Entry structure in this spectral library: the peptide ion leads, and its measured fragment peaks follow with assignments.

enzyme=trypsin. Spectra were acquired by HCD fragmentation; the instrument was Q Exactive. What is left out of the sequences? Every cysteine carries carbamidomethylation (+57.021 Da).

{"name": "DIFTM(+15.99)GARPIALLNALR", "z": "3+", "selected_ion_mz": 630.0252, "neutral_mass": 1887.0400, "peak_mz": [136.076, 141.102, 156.102, 175.119, 176.107, 201.124, 221.129, 229.118, 242.150, 249.124, 376.188, 447.219, 473.284, 504.963, 543.802, 547.979, 553.985, 568.868, 586.369, 604.886, 627.386, 632.896, 661.406, 674.410, 675.405, 680.319, 699.452, 706.415, 724.938, 756.938, 770.492, 788.490, 789.474, 798.474, 821.463, 830.472, 892.506, 916.544, 980.628, 1021.529], "i": [5, 5, 5, 9, 4, 100, 7, 31, 7, 5, 5, 6, 12, 5, 5, 14, 5, 8, 7, 4, 4, 32, 4, 20, 13, 4, 5, 35, 24, 50, 6, 5, 5, 47, 7, 73, 4, 4, 9, 5], "annotation": ["", "", "", "y1", "", "a2", "internal FT-CO", "b2", "", "internal FT", "b3", "", "y4", "y14+++", "", "", "y15+++", "y10++", "y5", "", "", "y12++", "", "", "", "", "y6", "y13++", "y14-CH4SO++", "y14++", "y7", "", "", "y15-CH4SO++", "y15-H2O++", "y15++", "", "", "y9", ""]}
Est. probability: 0.90

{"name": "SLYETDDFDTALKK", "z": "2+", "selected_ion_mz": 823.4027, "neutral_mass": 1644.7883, "peak_mz": [120.081, 129.102, 130.086, 136.076, 147.113, 173.129, 175.119, 201.123, 230.113, 258.108, 265.118, 275.208, 293.113, 319.166, 364.187, 388.292, 394.160, 459.330, 465.232, 493.228, 560.377, 577.289, 632.807, 641.810, 675.408, 705.332, 714.338, 723.343, 779.895, 780.386, 814.393, 925.465, 926.465, 937.500, 1052.527, 1153.575, 1241.619, 1264.604, 1282.615, 1445.683], "i": [5, 19, 5, 100, 12, 78, 7, 56, 5, 5, 21, 18, 40, 10, 33, 8, 7, 8, 5, 13, 20, 17, 10, 15, 10, 8, 16, 85, 7, 9, 11, 7, 9, 23, 35, 76, 7, 13, 52, 30], "annotation": ["imm F", "y1-H2O", "y1-NH3", "imm Y", "y1", "a2", "", "b2", "", "", "internal YE-CO", "y2", "internal YE", "", "b3", "y3", "internal YET", "y4", "a4", "b4", "y5", "y10++", "y11-H2O++", "y11++", "y6", "", "y12-H2O++", "y12++", "", "", "parent-H2O++", "", "", "y8", "y9", "y10", "", "y11-H2O", "y11", "y12"]}
Est. probability: 0.99